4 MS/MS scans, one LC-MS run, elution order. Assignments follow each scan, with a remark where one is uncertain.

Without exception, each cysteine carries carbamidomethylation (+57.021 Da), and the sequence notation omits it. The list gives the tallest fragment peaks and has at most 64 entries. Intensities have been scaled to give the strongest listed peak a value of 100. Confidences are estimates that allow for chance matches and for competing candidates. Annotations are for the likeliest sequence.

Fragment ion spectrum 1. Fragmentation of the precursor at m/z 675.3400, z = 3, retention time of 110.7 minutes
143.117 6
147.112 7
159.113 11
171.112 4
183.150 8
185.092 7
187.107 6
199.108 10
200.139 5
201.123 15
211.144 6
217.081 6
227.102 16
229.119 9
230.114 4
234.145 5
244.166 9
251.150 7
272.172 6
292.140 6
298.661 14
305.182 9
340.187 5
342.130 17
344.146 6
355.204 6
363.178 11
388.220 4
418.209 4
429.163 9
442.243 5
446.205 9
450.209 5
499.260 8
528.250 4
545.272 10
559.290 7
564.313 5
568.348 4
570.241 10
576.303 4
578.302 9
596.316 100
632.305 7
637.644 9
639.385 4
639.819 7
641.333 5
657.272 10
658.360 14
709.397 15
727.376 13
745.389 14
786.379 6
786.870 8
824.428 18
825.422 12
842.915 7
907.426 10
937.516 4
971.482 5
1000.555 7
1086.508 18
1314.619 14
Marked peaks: 147.112 y1 +K, 234.145 y2 +S, 305.182 y3 +A, 442.243 y4 +H, 499.260 y5 +G, 596.316 y6 +P, 298.661 y6²⁺, 709.397 y7 +I, 355.204 y7²⁺, 824.428 y8 +D, 937.516 y9 +L, 639.819 y12²⁺ +PED, 211.144 b2 +IP, 559.290 b5 +SNF, 658.360 b6 +V, 745.389 b7 +S, 971.482 b9 +PE, 1086.508 b10 +D, 1314.619 b12 +LD, 578.302 y6-H2O, 641.333 b6-NH3, 727.376 b7-H2O, 825.422 b8-NH3, 183.150 a2, 159.113 internal VS-CO, 185.092 internal PS, 187.107 internal VS, 199.108 internal PE-CO, 201.123 internal DL-CO, 227.102 internal PE, 229.119 internal DL, 292.140 internal PGH, 342.130 internal PED, 344.146 internal DLD, 363.178 internal PGHA, 429.163 internal SPED, 446.205 internal PSNF, 450.209 internal PGHAS, 545.272 internal PSNFV, 570.241 internal PEDLD, 632.305 internal PSNFVS
Best match: IPSNFVSPEDLDIPGHASK at M+1
Chance of being right: 90%
Not ruled out: none
Mods: none; Formula: C90H139N23O30; Species: Homo sapiens; Residues whose order the peaks leave open: I1-P2, S3-F5, P8-E9

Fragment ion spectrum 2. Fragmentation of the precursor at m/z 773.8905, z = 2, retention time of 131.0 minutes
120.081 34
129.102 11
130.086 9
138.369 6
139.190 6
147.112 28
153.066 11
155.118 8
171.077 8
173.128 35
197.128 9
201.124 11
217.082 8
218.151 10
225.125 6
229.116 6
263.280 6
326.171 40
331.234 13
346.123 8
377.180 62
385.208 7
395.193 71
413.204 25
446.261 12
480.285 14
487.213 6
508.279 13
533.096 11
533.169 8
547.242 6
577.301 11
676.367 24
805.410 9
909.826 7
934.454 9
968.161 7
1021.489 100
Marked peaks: 147.112 y1 +K, 218.151 y2 +A, 331.234 y3 +L, 446.261 y4 +D, 577.301 y5 +M, 676.367 y6 +V, 805.410 y7 +E, 934.454 y8 +E, 1021.489 y9 +S, 225.125 b2 +[Gln->pyro-Glu]-QL, 326.171 b3 +T, 413.204 b4 +S, 129.102 y1-H2O, 130.086 y1-NH3, 201.124 y2-NH3, 395.193 b4-H2O, 508.279 b5-H2O, 197.128 a2, 385.208 a4, 217.082 internal SE, 229.116 internal EV, 346.123 internal SEE
Best match: [Gln->pyro-Glu]-QLTSISEEVMDLAK
Chance of being right: 99%
Not ruled out: none
Mods: cyclisation to pyroglutamate on the N-terminus; Formula: C66H111N15O25S; Species: Homo sapiens; Residues whose order the peaks leave open: Q1-L2

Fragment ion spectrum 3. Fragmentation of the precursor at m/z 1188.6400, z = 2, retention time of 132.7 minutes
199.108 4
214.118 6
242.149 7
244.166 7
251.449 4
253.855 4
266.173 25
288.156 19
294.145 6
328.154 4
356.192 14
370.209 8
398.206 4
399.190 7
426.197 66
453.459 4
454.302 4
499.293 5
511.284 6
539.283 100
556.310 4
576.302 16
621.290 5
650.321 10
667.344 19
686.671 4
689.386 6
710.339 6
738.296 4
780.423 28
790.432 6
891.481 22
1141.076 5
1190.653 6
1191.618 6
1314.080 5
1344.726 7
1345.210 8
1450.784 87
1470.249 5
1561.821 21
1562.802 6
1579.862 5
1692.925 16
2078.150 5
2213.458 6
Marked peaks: 576.302 y5, 689.386 y6 +L, 790.432 y7 +T, 891.481 y8 +T, 1450.784 y13, 1692.925 y15 +LQ[Deamidated], 556.310 b5, 1561.821 y14-H2O, 1562.802 y14-NH3, 426.197 b4-NH3, 539.283 b5-NH3, 667.344 b6-NH3, 780.423 b7-NH3, 214.118 internal VN, 242.149 internal LQ, 356.192 internal NLQ
Best match: QTVNLQLQ[Deamidated]PYSLVTTLNSDLK
Chance of being right: 75%
Not ruled out: QTVNLQLQPYSLVTTLNSDLK at M+1, 5%
Either deamidation, or the instrument picked a heavier isotope.
Species: Homo sapiens

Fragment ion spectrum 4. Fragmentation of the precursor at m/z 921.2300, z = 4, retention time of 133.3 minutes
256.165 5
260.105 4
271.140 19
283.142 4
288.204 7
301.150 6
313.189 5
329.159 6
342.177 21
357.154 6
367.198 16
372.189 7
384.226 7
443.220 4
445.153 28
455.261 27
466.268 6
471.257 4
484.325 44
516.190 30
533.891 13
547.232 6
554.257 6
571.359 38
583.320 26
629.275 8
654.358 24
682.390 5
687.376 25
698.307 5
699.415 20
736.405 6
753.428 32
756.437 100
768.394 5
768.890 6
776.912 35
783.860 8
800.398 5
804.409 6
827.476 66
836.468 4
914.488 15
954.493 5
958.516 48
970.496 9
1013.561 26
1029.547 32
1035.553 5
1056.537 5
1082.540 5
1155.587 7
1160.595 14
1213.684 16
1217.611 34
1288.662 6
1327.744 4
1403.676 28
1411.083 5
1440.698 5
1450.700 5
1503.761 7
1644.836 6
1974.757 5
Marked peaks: 288.204 y2 +LR, 484.325 y4 +PV, 571.359 y5 +S, 699.415 y6 +Q, 756.437 y7 +G, 827.476 y8 +A, 958.516 y9 +M, 1029.547 y10 +A, 1160.595 y11 +M, 1217.611 y12 +G, 1288.662 y13 +A, 1403.676 y14 +D, 1644.836 y17 +AAV, 271.140 b3 +AQA, 342.177 b4 +A, 455.261 b5 +L, 583.320 b6 +Q, 654.358 b7 +A, 753.428 b8 +V, 954.493 b10 +NS, 682.390 y6-NH3, 1056.537 y23-NH3²⁺, 736.405 b8-NH3, 1035.553 b11-H2O, 256.165 internal AAL, 260.105 internal AGM, 283.142 internal VNS-H2O, 301.150 internal VNS, 313.189 internal ALQ, 372.189 internal AVNS, 384.226 internal QAAL
Best match: AQAALQAVNSVQSGNLALAASAAAVDAGMAMAGQSPVLR at M+1
Chance of being right: 85%
Not ruled out: none
Mods: none; Formula: C154H262N48O52S2; Species: Homo sapiens; Residues whose order the peaks leave open: A1-A3, N9-S10, V11-A22, A23-V25, P36-V37, L38-R39

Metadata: The sample originates from Homo sapiens. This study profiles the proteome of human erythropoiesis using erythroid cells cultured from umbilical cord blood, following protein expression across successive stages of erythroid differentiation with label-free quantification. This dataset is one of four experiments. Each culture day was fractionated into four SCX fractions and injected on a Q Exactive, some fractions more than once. Sample details: material: erythroid cells differentiated from umbilical cord blood; fraction: SCX fraction 4; method: label-free, Q Exactive. Enzymatic digestion was performed using trypsin. Fragmentation was carried out by HCD.